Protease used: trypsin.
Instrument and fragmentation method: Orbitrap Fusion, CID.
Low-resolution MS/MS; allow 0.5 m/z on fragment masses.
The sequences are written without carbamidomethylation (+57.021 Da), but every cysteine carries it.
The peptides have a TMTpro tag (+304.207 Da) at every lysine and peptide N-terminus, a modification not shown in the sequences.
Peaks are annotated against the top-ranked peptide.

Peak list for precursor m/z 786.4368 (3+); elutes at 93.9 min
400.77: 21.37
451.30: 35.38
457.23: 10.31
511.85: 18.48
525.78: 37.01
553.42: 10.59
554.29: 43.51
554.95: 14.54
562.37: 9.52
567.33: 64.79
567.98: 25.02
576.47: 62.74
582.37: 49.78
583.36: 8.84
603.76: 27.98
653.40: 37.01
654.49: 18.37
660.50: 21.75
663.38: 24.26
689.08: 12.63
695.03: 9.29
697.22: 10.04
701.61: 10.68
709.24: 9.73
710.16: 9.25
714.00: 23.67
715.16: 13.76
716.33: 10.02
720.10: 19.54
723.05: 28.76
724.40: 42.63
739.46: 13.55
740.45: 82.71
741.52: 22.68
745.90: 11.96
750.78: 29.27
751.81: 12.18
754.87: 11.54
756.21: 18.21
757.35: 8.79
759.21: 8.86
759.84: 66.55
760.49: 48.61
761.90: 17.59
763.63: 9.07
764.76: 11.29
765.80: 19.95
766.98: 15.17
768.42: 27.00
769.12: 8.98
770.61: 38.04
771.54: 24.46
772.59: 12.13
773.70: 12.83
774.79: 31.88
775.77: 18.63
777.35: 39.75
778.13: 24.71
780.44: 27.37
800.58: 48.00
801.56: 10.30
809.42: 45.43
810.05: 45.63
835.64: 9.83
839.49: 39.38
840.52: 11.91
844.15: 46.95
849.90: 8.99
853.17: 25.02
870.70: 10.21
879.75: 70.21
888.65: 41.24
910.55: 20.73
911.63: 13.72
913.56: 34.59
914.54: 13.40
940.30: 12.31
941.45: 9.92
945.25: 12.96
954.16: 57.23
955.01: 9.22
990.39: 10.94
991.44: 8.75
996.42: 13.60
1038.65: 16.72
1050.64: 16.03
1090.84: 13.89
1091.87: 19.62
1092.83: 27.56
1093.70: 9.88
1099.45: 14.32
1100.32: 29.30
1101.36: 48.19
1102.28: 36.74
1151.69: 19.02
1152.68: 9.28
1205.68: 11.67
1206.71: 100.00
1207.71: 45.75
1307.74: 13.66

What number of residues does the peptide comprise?
Number of residues: 17.

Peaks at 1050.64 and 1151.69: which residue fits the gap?
The distance between the peaks is 101.05, which fits the residue mass of threonine (T), 101.05.

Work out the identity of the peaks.
y(1) 451.30
y(2) 582.37
y(3) 653.40
y(4) 740.45
y(5) 839.49
y(6) 910.55
y(8) 1038.65
y(10) 1206.71
y(10) 2+ 603.76
y(11) 1307.74
y(12) 2+ 723.05
b(3) 663.38
b(4) 2+ 400.77
b(5) 913.56
b(6) 1050.64
b(6) 2+ 525.78
b(7) 1151.69
b(7) 2+ 576.47
b(9) 2+ 660.50
b(10) 2+ 689.08
b(11) 2+ 724.40
b(12) 2+ 759.84
b(13) 2+ 809.42
b(14) 2+ 853.17
b(15) 2+ 888.65
b(16) 2+ 954.16
b(14)-H2O 2+ 844.15
b(4) or b(13)-H2O 2+ 800.58
y(2) isotope 583.36
y(4) isotope 741.52
y(5) isotope 840.52
y(6) isotope 911.63
b(5) isotope 914.54
b(7) isotope 1152.68
y(10) isotope 1207.71

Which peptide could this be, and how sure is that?
- CVVHIHTPAGAAVSAMK: near certain, 99%

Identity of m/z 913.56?
The ion b(5) gives the peak at m/z 913.56; it corresponds to the first 5 residues (CVVHI), charge 1+.